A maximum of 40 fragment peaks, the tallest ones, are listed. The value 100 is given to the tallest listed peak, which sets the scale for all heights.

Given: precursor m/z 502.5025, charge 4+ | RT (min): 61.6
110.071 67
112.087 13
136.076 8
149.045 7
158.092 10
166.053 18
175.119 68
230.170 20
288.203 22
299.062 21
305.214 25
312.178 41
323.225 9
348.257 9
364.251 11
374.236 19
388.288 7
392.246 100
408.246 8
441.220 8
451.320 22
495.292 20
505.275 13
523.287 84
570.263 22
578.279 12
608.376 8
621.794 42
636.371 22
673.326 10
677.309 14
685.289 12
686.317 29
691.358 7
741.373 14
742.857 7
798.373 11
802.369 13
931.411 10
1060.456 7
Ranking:
  [TMTpro]-SMLESSNRLDEEHR - very strong
Molecular formula: C75[13C]7H136N24[15N]2O30S
Calculated mass: 2005.9812 Da
Mass error: -0.1 ppm
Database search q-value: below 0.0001
Residues whose order the peaks leave open: S6-R8
Ion assignments:
175.119  y1
312.178  y2
441.220  y3
570.263  y4
685.289  y5
798.373  y6
578.279  y9^2+
621.794  y10^2+
686.317  y11^2+
742.857  y12^2+
392.246  b1
523.287  b2
636.371  b3
158.092  y1-17
677.309  y11-18^2+
505.275  b2-18
364.251  a1
495.292  a2
608.376  a3
110.071  imm H
112.087  imm R-17
305.214  cleaved tag

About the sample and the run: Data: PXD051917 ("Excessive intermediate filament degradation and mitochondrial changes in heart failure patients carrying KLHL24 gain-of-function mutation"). Sampled organism(s): Homo sapiens. Proteolysis was carried out with trypsin. Which instrument and fragmentation? Orbitrap Exploris 480 and HCD.